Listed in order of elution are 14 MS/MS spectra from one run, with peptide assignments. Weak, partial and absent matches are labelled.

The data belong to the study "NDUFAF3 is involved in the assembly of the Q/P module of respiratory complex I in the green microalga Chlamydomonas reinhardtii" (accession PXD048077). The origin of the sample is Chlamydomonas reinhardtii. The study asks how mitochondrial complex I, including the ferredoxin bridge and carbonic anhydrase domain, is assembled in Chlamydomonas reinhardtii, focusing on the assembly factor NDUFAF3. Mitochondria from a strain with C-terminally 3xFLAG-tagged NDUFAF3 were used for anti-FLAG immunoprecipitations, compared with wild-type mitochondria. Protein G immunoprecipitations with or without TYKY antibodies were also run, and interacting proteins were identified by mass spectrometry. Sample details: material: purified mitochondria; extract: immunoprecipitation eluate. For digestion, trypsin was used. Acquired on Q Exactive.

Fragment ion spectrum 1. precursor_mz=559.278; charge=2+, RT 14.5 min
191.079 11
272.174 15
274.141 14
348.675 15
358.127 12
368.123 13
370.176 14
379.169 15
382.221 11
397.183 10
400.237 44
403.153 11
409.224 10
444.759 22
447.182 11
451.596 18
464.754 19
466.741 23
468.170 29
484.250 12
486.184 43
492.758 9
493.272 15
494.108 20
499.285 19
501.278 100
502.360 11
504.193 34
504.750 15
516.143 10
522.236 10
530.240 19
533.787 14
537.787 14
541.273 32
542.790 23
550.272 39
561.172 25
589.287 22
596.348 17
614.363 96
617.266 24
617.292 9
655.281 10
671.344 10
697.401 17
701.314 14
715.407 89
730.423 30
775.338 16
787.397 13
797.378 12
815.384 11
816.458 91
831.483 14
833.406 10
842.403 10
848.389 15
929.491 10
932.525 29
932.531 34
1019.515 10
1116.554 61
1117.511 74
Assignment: DGETTLTGAPR 99%
Explained intensity: 45%
Explained peaks: y5 at 501.278, y6 at 614.363, y8 at 816.458, y7 at 715.407, y4 at 400.237, b5-H2O at 486.184, parent-H2O++ at 550.272, b5 at 504.193, b6 at 617.266, a6 at 589.287, y7-H2O at 697.401, y6-H2O at 596.348, b8 at 775.338, y2 at 272.174, y5-NH3 at 484.250, b4 at 403.153, y4-H2O at 382.221, y10-H2O++ at 492.758

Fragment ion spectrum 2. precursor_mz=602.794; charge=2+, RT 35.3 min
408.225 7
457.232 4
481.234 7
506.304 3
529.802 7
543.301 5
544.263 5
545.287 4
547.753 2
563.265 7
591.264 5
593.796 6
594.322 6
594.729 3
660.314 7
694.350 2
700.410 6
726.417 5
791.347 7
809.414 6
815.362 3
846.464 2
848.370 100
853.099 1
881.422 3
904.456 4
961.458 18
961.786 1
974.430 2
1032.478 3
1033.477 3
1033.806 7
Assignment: ATAIGMDC(+57.02)IPR 99%
Explained intensity: 62%
Explained peaks: y7 at 848.370, y8 at 961.458, y6 at 791.347, y8++ at 481.234, b7 at 660.314, parent-H2O++ at 593.796, y4 at 545.287, y9 isotope at 1033.477, y9 at 1032.478

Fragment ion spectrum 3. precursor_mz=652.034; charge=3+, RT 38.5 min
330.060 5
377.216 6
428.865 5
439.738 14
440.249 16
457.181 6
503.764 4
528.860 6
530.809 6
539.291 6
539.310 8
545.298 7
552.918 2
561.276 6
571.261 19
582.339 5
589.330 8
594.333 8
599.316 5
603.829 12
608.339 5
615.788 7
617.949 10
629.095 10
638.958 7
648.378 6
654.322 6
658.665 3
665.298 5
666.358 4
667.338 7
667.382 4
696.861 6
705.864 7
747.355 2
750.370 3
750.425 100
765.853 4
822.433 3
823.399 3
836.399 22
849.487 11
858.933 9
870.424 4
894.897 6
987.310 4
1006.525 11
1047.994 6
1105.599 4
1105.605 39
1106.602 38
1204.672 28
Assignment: KPDVPVNAGQVVPAPPAAAR 90%
Explained intensity: 37%
Explained peaks: b7 at 750.425, b12 at 1204.672, b4 at 440.249, b9++ at 439.738, y9 at 849.487, b10 at 1006.525, b12-NH3++ at 594.333, y6 at 582.339, b11 at 1105.599, b10++ at 503.764

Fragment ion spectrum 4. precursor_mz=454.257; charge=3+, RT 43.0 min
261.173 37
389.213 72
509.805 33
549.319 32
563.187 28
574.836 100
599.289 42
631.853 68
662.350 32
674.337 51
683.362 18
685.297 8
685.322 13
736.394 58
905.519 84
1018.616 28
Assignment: VNEIVKEVFQR 90%
Explained intensity: 25%
Explained peaks: y7 at 905.519, y8++ at 509.805, y4 at 549.319, y8 at 1018.616

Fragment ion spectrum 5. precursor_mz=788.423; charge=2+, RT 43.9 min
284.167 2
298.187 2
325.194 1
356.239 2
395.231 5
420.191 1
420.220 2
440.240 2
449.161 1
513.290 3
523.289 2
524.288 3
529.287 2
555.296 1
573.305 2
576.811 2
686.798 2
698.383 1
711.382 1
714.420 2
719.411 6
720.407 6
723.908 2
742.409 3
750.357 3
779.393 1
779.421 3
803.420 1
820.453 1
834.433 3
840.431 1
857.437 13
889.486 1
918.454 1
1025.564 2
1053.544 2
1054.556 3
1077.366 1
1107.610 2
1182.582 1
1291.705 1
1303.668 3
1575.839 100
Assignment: ERIETIDPVQFTK 90%
Explained intensity: 73%
Explained peaks: parent at 1575.839, b7 at 857.437, y6 at 719.411, y3 at 395.231, b6 at 742.409, y7 at 834.433, parent-H2O++ at 779.421, b7-H2O++ at 420.220, y4 at 523.289, b9 at 1053.544, a6 at 714.420, y12++ at 723.908, internal PVQFT at 573.305, a9 at 1025.564

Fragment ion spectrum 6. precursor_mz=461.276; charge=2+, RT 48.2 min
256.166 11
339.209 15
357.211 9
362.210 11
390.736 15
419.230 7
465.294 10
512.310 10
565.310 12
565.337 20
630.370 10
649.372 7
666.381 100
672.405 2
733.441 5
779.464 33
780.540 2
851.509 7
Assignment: AALTYVKR 85%
Explained intensity: 61%
Explained peaks: y5 at 666.381, y6 at 779.464, y4 at 565.337, b3 at 256.166, b4 at 357.211

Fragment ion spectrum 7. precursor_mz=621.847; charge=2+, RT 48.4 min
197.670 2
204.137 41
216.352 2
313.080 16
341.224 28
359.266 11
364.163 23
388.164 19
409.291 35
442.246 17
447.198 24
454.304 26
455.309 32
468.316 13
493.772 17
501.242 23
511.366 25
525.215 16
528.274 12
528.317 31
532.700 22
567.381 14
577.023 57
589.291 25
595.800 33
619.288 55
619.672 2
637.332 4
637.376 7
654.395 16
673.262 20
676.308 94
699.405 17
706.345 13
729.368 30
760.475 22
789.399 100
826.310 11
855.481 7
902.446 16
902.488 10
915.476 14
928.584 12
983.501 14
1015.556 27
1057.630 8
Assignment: NILLIGPTGC(+57.02)GK 99%
Explained intensity: 39%
Explained peaks: y8 at 789.399, y7 at 676.308, y6 at 619.288, y2 at 204.137, b3 at 341.224, y10 at 1015.556, b4 at 454.304, y3 at 364.163, b5 at 567.381, y9 at 902.488

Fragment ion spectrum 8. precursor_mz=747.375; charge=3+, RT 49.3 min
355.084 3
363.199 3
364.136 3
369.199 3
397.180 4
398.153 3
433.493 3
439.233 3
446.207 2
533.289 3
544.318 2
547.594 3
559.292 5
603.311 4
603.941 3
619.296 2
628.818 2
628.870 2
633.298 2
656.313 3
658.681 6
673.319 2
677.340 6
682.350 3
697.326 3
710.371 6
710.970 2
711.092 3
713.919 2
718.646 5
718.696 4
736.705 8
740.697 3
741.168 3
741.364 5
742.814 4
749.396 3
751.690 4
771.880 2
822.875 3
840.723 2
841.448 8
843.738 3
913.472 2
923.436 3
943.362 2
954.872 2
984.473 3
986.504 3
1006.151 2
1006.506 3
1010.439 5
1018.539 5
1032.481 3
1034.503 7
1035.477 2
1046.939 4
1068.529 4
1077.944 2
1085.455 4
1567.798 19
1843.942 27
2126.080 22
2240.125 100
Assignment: NPGQYLPDVTHEQLSTDVVK 90%
Explained intensity: 54%
Explained peaks: parent at 2240.125, y16 at 1843.942, y19 at 2126.080, y14 at 1567.798, y9 at 1018.539, parent-H2O+++ at 741.364, b4 at 397.180, b6-NH3 at 656.313, y18-NH3++ at 1006.506, y17++ at 986.504, b9 at 984.473, y11++ at 628.818, b6 at 673.319, y16-H2O++ at 913.472

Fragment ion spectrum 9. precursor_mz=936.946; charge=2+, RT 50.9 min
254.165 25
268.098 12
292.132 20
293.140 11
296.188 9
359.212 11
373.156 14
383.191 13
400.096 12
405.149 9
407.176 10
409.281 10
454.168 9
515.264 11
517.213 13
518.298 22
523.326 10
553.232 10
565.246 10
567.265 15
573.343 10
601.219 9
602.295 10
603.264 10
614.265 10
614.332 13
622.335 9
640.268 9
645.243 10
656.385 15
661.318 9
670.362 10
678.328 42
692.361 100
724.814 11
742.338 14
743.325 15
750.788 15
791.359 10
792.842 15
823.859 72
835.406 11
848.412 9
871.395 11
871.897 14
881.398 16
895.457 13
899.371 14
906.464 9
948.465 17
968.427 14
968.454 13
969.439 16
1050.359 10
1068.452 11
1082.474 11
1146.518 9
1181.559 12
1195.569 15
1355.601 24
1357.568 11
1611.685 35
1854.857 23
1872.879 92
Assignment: IIYQC(+57.02)LNEM(+15.99)PDGLYK 99%
Explained intensity: 44%
Explained peaks: y6 at 692.361, parent at 1872.879, y13++ at 823.859, b5 at 678.328, y11 at 1355.601, b4 at 518.298, y8 isotope at 969.439, y10 at 1195.569, y14-NH3++ at 871.897, y8 at 968.427, y12++ at 742.338, internal PDGL at 383.191, y14-H2O++ at 871.395, y9 at 1082.474, internal IYQC(+57.02) at 565.246

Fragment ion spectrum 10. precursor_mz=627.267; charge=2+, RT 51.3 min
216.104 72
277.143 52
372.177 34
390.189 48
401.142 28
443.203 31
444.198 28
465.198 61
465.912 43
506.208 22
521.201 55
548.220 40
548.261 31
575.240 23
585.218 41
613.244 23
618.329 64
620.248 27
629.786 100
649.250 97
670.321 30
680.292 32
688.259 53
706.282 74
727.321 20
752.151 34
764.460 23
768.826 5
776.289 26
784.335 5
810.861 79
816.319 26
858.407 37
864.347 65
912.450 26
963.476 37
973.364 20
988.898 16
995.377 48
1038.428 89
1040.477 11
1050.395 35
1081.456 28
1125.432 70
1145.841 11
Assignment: SQPMMMSAEEL 99%
Explained intensity: 30%
Explained peaks: y9 at 1038.428, b6 at 706.282, b2 at 216.104, b8 at 864.347, b6-H2O at 688.259, y3 at 390.189, y3-H2O at 372.177, y5 at 548.261, b4 at 444.198, b7-NH3 at 776.289, b5 at 575.240

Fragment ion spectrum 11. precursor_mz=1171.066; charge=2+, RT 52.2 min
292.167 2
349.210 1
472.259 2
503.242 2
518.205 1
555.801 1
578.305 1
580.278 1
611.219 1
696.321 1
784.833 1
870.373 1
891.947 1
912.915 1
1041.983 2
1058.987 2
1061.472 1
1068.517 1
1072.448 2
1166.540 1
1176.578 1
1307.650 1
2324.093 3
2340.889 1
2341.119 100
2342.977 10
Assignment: IIYQC(+57.02)LNEMPDGLYKSPDGK 60%
Explained peaks: parent at 2341.119, y5 at 503.242, y11-NH3++ at 580.278, y12 at 1307.650, y11 at 1176.578

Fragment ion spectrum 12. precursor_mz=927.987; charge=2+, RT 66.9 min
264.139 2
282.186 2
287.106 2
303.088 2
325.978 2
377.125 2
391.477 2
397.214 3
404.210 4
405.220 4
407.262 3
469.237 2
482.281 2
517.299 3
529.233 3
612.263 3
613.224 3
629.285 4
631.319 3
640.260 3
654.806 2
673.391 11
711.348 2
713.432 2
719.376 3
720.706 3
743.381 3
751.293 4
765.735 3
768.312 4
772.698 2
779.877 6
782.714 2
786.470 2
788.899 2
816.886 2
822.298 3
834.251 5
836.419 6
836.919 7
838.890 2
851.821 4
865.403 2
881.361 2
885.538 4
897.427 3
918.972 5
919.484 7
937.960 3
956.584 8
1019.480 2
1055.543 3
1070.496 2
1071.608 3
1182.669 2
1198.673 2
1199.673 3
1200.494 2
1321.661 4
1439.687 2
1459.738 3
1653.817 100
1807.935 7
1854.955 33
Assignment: QEGDNIQNAVLGVIAEGK 90%
Explained intensity: 28%
Explained peaks: parent at 1854.955, y7 at 673.391, y10 at 956.584, parent-NH3++ at 919.484, parent-H2O++ at 918.972, b7-NH3 at 768.312, y9 at 885.538, y4 at 404.210, b13-NH3 at 1321.661, y5 at 517.299, y12 isotope at 1199.673, b6-NH3 at 640.260, y8 at 786.470, y12 at 1198.673, b8-H2O at 881.361

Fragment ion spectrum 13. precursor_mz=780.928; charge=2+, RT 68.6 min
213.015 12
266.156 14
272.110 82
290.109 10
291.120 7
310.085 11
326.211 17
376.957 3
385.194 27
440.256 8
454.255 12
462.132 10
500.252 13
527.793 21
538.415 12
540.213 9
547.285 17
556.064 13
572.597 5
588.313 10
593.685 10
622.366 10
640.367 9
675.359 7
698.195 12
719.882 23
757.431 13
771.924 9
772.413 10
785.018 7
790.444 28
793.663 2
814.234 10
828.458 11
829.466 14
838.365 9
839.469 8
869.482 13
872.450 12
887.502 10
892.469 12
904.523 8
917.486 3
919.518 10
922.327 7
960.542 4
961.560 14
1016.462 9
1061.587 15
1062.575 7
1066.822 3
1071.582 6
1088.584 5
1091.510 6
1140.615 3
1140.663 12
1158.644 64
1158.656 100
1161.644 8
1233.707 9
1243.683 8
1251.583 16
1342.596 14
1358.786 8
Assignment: AMSLPTGLAFVAASPK 90%
Explained intensity: 35%
Explained peaks: y12 at 1158.656, b3-H2O at 272.110, y8 at 790.444, b4-H2O at 385.194, y11 at 1061.587, b5 at 500.252, y12-H2O at 1140.663, parent-NH3++ at 772.413, parent-H2O++ at 771.924, y14 at 1358.786, b11 at 1088.584, y10 at 960.542

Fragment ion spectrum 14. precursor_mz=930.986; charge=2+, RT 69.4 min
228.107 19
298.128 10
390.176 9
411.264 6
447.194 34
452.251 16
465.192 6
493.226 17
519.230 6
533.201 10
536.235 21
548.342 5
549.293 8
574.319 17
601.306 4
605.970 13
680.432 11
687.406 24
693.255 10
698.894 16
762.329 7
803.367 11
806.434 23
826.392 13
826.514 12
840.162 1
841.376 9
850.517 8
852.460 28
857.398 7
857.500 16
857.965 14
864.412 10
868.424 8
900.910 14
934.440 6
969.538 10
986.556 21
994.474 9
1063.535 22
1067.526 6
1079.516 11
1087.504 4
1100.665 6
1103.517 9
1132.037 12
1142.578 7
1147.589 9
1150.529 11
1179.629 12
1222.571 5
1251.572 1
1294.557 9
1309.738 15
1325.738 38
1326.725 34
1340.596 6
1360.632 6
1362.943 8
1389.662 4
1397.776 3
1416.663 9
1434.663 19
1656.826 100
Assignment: FDTTAPELEVAAGELGIK 90%
Explained intensity: 24%
Explained peaks: y13 at 1325.738, b4-H2O at 447.194, y7 at 687.406, y10 at 986.556, b5 at 536.235, y9 at 857.500, y14++ at 698.894, y10-NH3 at 969.538, b10 at 1103.517, b7 at 762.329, b8-H2O at 857.398, b4 at 465.192